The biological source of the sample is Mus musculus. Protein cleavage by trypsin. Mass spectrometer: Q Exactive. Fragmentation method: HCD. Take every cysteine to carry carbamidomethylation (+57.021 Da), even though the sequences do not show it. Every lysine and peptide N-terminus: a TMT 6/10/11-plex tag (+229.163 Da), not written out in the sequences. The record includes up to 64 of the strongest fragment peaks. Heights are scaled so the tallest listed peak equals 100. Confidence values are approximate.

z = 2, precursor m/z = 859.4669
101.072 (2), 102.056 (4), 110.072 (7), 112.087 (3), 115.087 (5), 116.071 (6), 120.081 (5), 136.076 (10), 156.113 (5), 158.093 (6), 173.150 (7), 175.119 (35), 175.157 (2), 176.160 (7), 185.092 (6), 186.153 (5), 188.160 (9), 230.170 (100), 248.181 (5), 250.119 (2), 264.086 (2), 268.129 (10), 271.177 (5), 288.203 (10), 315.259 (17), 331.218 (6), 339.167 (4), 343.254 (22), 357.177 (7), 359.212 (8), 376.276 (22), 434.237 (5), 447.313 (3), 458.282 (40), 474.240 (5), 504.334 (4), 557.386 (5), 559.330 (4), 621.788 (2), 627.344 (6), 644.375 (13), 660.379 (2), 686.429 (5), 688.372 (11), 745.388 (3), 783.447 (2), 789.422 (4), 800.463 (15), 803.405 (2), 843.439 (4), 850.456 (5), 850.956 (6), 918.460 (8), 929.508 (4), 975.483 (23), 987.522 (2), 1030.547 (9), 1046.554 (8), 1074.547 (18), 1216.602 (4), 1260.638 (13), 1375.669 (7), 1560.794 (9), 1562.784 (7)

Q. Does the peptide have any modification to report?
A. No modifications to list.

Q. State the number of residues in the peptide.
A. 14 residues.

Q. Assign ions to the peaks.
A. 102.056 is imm. E; 112.087 is imm. R-NH3; 158.093 is y1-NH3; 175.119 is y1; 185.092 is int(PS); 230.170 is tag ion; 271.177 is y2-NH3; 288.203 is y2; 315.259 is a1; 343.254 is b1; 357.177 is int(PSTA); 458.282 is b2; 559.330 is b3; 627.344 is y6-NH3; 644.375 is y6; 660.379 is a4; 688.372 is b4; 789.422 is b5; 800.463 is y8; 850.456 is precursor-H2O^2+; 850.956 is precursor-NH3^2+; 918.460 is b6; 929.508 is y9; 975.483 is b7; 1030.547 is y10; 1046.554 is a8; 1074.547 is b8; 1260.638 is y12; 1375.669 is y13

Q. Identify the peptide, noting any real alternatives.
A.
1. LDTETEGVPSTAIR [99%]

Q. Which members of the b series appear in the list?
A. b1, b2, b3, b4, b5, b6, b7 and b8.